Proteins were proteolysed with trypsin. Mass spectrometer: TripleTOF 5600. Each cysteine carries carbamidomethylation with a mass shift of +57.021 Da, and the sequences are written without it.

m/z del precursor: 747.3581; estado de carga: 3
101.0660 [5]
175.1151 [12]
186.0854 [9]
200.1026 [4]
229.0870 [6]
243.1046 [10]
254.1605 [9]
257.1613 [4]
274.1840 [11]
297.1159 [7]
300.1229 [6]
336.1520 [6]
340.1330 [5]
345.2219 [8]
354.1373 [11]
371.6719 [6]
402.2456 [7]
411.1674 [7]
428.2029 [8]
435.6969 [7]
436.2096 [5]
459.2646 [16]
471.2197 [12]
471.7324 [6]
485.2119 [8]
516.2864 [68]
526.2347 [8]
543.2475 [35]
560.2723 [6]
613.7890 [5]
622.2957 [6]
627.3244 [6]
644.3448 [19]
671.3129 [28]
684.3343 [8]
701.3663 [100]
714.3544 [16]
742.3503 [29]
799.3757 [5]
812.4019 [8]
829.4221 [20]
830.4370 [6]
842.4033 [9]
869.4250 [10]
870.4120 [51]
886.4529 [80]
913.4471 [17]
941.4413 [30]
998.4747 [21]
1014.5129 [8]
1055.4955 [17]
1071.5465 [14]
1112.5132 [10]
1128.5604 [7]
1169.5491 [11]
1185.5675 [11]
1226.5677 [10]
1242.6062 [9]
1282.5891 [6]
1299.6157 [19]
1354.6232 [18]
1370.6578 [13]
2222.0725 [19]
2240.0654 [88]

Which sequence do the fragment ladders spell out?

Charge 3+ and m/z 747.3581 put the neutral mass of the precursor at 2239.052 Da.

y ladder as read from the C-terminus, with water plus a proton (19.018) as the base:
y2 274.1840: +255.1662 = perhaps R + V (order unknown)
y3 345.2219: +71.0379 = A
y4 402.2456: +57.0237 = G
y5 459.2646: +57.0190 = G
y6 516.2864: +57.0218 = G
y7 644.3448: +128.0584 = Q
y8 701.3663: +57.0215 = G
y9 829.4221: +128.0558 = Q
y10 886.4529: +57.0308 = G
y11 1014.5129: +128.0600 = Q
y12 1071.5465: +57.0336 = G
y13 1128.5604: +57.0139 = G
y14 1185.5675: +57.0071 = G
y15 1242.6062: +57.0387 = G
y16 1299.6157: +57.0095 = G
y17 1370.6578: +71.0421 = A
Last y ion to MH+: 869.40 = a stretch of undetermined residues

From the N-terminus, the b series, with one proton (1.007) as its origin:
b2 254.1605: +253.1532 = perhaps P + R (order unknown)
b ion 543.2475: +289.0870 = perhaps C(+57.02) + E (order unknown)
b ion 671.3129: +128.0654 = Q
b ion 742.3503: +71.0374 = A
b ion 870.4120: +128.0617 = Q
b ion 941.4413: +71.0293 = A
b ion 998.4747: +57.0334 = G
b ion 1055.4955: +57.0208 = G
b ion 1112.5132: +57.0177 = G
b ion 1169.5491: +57.0359 = G
b ion 1226.5677: +57.0186 = G
b ion 1354.6232: +128.0555 = Q

These singly charged ions give only part of the sequence: [253.1532][289.0870]QAQAGGGGGQGQGQGGGA[255.1662].

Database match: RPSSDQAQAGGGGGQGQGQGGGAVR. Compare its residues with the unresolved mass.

253.1532: RP, 253.154 by calculation
289.0870: SSD, 289.091 by calculation
255.1662: VR, 255.170 by calculation
The peptide's calculated mass is 2239.044 Da.

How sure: confident
Assignments: 701.3663: y8, 2240.0654: parent, 886.4529: y10, 516.2864: y6, 870.4120: b8, 543.2475: b5, 941.4413: b9, 742.3503: b7, 671.3129: b6, 998.4747: b10, 829.4221: y9, 644.3448: y7, 1299.6157: y16, 1354.6232: b15, 913.4471: a9, 1055.4955: b11, 714.3544: a7, 459.2646: y5, 1071.5465: y12, 1370.6578: y17, 471.2197: b9++, 1185.5675: y14, 274.1840: y2, 1169.5491: b13, 1226.5677: b14, 869.4250: y10-NH3, 1112.5132: b12, 254.1605: b2, 1242.6062: y15, 812.4019: y9-NH3, 1014.5129: y11, 684.3343: y8-NH3, 345.2219: y3, 526.2347: b5-NH3, 1128.5604: y13, 402.2456: y4, 371.6719: b7++, 627.3244: y7-NH3, 1282.5891: y16-NH3, 613.7890: b14++, 257.1613: y2-NH3, 200.1026: internal-QA